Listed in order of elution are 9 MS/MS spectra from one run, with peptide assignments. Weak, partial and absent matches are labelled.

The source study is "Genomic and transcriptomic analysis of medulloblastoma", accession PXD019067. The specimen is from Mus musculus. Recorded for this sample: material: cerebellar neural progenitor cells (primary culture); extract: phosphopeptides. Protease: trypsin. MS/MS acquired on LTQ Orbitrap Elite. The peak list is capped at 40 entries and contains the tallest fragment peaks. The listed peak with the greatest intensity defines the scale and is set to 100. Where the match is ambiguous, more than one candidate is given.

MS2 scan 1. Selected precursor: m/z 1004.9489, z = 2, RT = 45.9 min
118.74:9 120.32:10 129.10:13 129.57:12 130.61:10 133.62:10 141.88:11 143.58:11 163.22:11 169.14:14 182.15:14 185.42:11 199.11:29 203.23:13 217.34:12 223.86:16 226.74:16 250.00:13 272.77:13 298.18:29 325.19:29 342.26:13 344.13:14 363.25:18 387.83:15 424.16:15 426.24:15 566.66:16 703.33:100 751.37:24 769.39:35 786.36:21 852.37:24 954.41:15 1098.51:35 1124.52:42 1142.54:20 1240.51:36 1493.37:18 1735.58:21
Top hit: TPVQSQQPSATT[Phospho]PSGADEK
Chance of being right: 85%
Chemical formula: C79H130N23O36P
Theoretical neutral mass: 2007.8786 Da
Share of listed intensity explained: 44%
Bond coverage: 5 of 18
From protein: 26S proteasome non-ATPase regulatory subunit 2 (Psmd2, Q8VDM4)
Fragment assignments: 703.33 [y7], 1240.51 [y12], 199.11 [b2], 298.18 [b3], 426.24 [b4], 769.39 [b7], 129.10 [y1-18], 786.36 [y8-98], 1142.54 [y12-98], 751.37 [b7-18], 325.19 [internal PVQ]

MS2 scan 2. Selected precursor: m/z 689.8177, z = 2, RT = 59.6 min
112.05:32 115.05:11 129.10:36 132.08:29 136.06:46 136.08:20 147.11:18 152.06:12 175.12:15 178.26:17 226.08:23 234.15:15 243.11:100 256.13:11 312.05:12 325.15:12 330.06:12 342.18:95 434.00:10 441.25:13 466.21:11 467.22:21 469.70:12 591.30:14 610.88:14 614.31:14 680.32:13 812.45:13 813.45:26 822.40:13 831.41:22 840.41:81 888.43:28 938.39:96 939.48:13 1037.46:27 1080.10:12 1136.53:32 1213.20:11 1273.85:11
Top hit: NQVVPESDS[Phospho]PVK
Chance of being right: 80%
Next best: NQVVPES[Phospho]DSPVK (prob. 10%)
The peaks do not settle the modification site.
From protein: DNA ligase 1 (Lig1, P37913)
Fragment assignments (best match): 147.11 [y1], 938.39 [y8], 469.70 [y8^2+], 1037.46 [y9], 1136.53 [y10], 243.11 [b2], 342.18 [b3], 441.25 [b4], 129.10 [y1-18], 614.31 [y6-98], 840.41 [y8-98], 939.48 [y9-98], 226.08 [b2-17], 325.15 [b3-17]

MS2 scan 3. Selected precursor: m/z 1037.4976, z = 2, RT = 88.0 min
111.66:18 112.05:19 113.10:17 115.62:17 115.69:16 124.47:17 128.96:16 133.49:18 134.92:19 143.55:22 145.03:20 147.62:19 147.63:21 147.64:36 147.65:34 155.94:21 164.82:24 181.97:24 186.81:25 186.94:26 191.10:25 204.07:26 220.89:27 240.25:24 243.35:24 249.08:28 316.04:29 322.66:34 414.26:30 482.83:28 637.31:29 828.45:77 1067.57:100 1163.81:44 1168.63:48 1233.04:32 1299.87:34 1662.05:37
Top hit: AASAAGAS[Phospho]PAATPAAPESGTIPK
Chance of being right: 55%
Fragment assignments: 828.45 [y8], 1067.57 [y11], 1168.63 [y12]

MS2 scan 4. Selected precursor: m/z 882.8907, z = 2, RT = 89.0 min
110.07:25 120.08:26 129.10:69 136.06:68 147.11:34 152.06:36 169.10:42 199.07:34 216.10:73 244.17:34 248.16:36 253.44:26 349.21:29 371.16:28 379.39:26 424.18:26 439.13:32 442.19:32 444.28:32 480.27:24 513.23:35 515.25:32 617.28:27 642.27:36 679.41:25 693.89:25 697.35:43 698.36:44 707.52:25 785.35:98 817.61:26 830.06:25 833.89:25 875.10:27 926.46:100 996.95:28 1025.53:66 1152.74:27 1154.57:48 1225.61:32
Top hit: DSVS[Phospho]AAEVGTGQYATTK
Chance of being right: 80%
Next best: DS[Phospho]VSAAEVGTGQYATTK (prob. 15%)
The peaks do not settle the modification site.
Fragment assignments (best match): 147.11 [y1], 248.16 [y2], 349.21 [y3], 926.46 [y9], 1025.53 [y10], 1154.57 [y11], 1225.61 [y12], 129.10 [y1-18], 371.16 [b4-98], 442.19 [b5-98], 513.23 [b6-98], 642.27 [b7-98], 833.89 [parent-98^2+], 216.10 [internal GTG]

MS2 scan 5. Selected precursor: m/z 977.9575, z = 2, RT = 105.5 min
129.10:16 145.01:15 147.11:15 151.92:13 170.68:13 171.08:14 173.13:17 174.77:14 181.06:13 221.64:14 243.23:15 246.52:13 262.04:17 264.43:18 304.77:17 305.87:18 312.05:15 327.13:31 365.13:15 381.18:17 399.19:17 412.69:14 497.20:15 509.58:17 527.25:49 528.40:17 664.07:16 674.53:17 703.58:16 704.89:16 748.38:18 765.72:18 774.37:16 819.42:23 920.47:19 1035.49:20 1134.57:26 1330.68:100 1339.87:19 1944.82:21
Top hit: S[Phospho]LSEQPVVDTATATEQAK
Chance of being right: 60%
Next best: SLS[Phospho]EQPVVDTATATEQAK (prob. 30%)
The peaks do not settle the modification site.
From protein: Negative elongation factor E (Nelfe, P19426)
Fragment assignments (best match): 147.11 [y1], 748.38 [y7], 819.42 [y8], 920.47 [y9], 1035.49 [y10], 1134.57 [y11], 1330.68 [y13], 129.10 [y1-18], 399.19 [b4-98], 527.25 [b5-98]

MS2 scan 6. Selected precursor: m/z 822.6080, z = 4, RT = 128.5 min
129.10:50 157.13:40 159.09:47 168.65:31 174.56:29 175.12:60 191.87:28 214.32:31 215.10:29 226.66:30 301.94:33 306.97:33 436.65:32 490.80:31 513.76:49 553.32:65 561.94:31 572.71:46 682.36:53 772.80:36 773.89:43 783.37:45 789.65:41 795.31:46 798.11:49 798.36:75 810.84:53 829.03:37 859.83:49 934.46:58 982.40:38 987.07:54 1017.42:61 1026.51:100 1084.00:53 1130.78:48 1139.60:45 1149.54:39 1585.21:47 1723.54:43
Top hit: ALQQHQHGYDS[Phospho]DEEVDSELGTWEHQLR
Chance of being right: 60%
Next best: ALQQHQHGY[Phospho]DSDEEVDSELGTWEHQLR (prob. 30%)
The peaks do not settle the modification site.
From protein: SURP and G-patch domain-containing protein 1 (Sugp1, Q8CH02)
Fragment assignments (best match): 175.12 [y1], 553.32 [y4], 682.36 [y5], 1026.51 [y8], 513.76 [y8^2+], 1139.60 [y9], 795.31 [b13^2+], 859.83 [b14^2+], 810.84 [b14-98^2+], 157.13 [a2], 798.11 [parent-98^4+], 159.09 [immonium W], 798.36 [parent-98^4+ M+1]

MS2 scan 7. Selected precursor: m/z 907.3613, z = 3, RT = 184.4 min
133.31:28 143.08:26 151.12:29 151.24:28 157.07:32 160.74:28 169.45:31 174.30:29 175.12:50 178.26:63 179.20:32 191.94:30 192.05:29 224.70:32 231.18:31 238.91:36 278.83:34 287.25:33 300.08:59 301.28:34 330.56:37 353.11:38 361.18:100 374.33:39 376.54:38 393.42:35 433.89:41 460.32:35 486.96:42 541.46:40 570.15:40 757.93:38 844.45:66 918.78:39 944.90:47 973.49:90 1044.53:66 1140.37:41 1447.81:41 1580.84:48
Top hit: DS[Phospho]DQVAQSDGEES[Phospho]PAAEEQLLGER
Chance of being right: 50%
Next best: DSDQVAQS[Phospho]DGEES[Phospho]PAAEEQLLGER (prob. 30%); DS[Phospho]DQVAQS[Phospho]DGEESPAAEEQLLGER (prob. 10%)
The peaks do not settle the modification site.
From protein: Protein transport protein Sec31A (Sec31a, Q3UPL0)
Fragment assignments (best match): 175.12 [y1], 361.18 [y3], 844.45 [y7], 973.49 [y8], 1044.53 [y9], 300.08 [b3-98]

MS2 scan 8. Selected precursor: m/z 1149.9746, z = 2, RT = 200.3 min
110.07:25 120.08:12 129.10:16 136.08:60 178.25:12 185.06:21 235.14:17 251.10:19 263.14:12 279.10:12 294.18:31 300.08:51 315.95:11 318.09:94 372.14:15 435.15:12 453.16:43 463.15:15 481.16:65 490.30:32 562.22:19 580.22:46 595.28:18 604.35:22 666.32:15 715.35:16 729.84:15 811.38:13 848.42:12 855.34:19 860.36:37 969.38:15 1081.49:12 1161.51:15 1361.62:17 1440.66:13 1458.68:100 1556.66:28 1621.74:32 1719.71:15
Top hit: DSDYVYPSLES[Phospho]DEDNPVFK
Chance of being right: 90%
Next best: DSDYVYPS[Phospho]LESDEDNPVFK (prob. 10%)
The peaks do not settle the modification site.
Chemical formula: C98H140N21O41P
Theoretical neutral mass: 2297.9253 Da
Share of listed intensity explained: 83%
Bond coverage: 8 of 18
From protein: Lysine-specific demethylase PHF2 (Phf2, Q9WTU0)
Fragment assignments (best match): 294.18 [y2], 490.30 [y4], 604.35 [y5], 848.42 [y7], 1556.66 [y13], 1719.71 [y14], 860.36 [y14^2+], 318.09 [b3], 481.16 [b4], 580.22 [b5], 129.10 [y1-18], 1161.51 [y10-98], 1361.62 [y12-98], 1458.68 [y13-98], 729.84 [y13-98^2+], 1621.74 [y14-98], 811.38 [y14-98^2+], 185.06 [b2-18], 300.08 [b3-18], 463.15 [b4-18], 562.22 [b5-18], 453.16 [a4], 235.14 [internal YV-28], 251.10 [internal DY-28], 263.14 [internal YV], 279.10 [internal DY], 120.08 [immonium F], 136.08 [immonium Y]

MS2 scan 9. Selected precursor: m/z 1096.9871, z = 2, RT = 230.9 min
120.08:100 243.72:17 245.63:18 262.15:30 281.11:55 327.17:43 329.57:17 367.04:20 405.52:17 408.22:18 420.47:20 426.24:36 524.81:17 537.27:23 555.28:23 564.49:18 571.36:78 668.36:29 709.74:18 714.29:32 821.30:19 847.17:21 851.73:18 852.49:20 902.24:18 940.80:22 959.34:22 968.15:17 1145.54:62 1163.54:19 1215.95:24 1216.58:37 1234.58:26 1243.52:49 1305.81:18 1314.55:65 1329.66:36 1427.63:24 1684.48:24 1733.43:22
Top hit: S[Phospho]GSIVELLAGGGSSC[Carbamidomethyl]S[Phospho]PVLSR
Chance of being right: 55%
Next best: SGS[Phospho]IVELLAGGGSSC[Carbamidomethyl]S[Phospho]PVLSR (prob. 15%); S[Phospho]GSIVELLAGGGSS[Phospho]C[Carbamidomethyl]SPVLSR (prob. 10%)
The peaks do not settle the modification site.
Fragment assignments (best match): 262.15 [y2], 571.36 [y5], 1243.52 [y12], 1314.55 [y13], 1427.63 [y14], 1145.54 [y12-98], 1216.58 [y13-98], 1329.66 [y14-98], 327.17 [b4-98], 426.24 [b5-98], 555.28 [b6-98], 668.36 [b7-98], 852.49 [b9-98]